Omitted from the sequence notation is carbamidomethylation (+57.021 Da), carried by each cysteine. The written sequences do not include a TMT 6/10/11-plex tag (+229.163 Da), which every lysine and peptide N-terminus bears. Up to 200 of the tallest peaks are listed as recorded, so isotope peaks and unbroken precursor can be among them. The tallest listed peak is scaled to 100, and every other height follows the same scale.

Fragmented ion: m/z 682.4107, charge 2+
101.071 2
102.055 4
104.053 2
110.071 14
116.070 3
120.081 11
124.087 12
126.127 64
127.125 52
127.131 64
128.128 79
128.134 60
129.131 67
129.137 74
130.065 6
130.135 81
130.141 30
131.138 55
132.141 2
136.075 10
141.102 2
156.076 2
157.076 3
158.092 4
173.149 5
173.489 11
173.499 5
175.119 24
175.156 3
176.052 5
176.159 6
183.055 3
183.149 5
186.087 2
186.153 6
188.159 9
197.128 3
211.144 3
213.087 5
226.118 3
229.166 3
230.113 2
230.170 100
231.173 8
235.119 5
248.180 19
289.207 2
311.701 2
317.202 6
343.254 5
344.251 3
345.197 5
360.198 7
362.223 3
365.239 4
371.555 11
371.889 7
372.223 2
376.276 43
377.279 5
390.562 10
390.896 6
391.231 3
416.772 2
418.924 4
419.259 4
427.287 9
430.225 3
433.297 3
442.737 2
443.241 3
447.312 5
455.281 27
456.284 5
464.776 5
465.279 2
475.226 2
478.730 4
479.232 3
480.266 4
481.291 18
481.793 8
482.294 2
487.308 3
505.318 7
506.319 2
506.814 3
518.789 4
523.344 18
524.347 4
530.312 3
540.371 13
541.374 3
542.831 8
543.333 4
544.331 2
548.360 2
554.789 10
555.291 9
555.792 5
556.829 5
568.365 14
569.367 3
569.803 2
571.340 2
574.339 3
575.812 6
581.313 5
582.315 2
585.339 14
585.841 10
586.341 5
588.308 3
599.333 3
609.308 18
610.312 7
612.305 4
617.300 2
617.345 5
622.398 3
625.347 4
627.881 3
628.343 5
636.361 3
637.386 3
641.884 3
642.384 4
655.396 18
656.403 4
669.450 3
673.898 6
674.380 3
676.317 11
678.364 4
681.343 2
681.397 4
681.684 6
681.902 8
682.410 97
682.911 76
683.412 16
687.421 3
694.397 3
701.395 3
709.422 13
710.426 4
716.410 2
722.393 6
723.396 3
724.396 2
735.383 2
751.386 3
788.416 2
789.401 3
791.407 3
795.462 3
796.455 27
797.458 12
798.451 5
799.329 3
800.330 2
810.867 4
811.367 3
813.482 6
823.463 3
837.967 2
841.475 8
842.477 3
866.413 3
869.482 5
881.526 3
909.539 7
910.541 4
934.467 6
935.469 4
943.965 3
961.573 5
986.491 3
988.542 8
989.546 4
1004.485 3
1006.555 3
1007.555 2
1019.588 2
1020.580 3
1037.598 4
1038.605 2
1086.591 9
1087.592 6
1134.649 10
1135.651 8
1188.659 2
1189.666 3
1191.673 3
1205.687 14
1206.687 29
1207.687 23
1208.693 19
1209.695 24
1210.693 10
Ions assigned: 101.071 = imm. Q, 120.081 = imm. F, 126.127 = tag reporter, 127.125 = tag reporter, 127.131 = tag reporter, 128.128 = tag reporter, 128.134 = tag reporter, 129.131 = tag reporter, 129.137 = tag reporter, 130.135 = tag reporter, 130.141 = tag reporter, 131.138 = tag reporter, 132.141 = tag reporter+i, 230.170 = cleaved tag, 231.173 = cleaved tag+i, 376.276 = y1, 377.279 = y1+i, 427.287 = a2, 455.281 = b2, 456.284 = b2+i, 523.344 = y2, 524.347 = y2+i, 540.371 = a3, 541.374 = a3+i, 568.365 = b3, 569.367 = b3+i, 637.386 = b4-18, 655.396 = b4, 656.403 = b4+i, 673.898 = prec-17(2+), 682.410 = prec(2+), 682.911 = prec(2+)+i, 683.412 = prec(2+)+2i, 709.422 = y3, 710.426 = y3+i, 796.455 = y4, 797.458 = y4+i, 813.482 = a5, 823.463 = b5-18, 841.475 = b5, 842.477 = b5+i, 909.539 = y5, 910.541 = y5+i, 988.542 = b6, 989.546 = b6+i, 1019.588 = y6-18, 1020.580 = y6-17, 1037.598 = y6, 1038.605 = y6+i
Match: PQISWFK (confidence 0.99)
Mods: only the fixed ones
Chemical formula: C61[13C]8H104N12[15N]2O14
Matched intensity: 60%
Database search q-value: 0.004
Neutral mass: 1362.807 Da
Residues the ladder does not order: none

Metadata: organism=Sus scrofa domesticus. Proteolysis was carried out with trypsin. For these measurements the instrument was Orbitrap Fusion and fragmentation was done by HCD.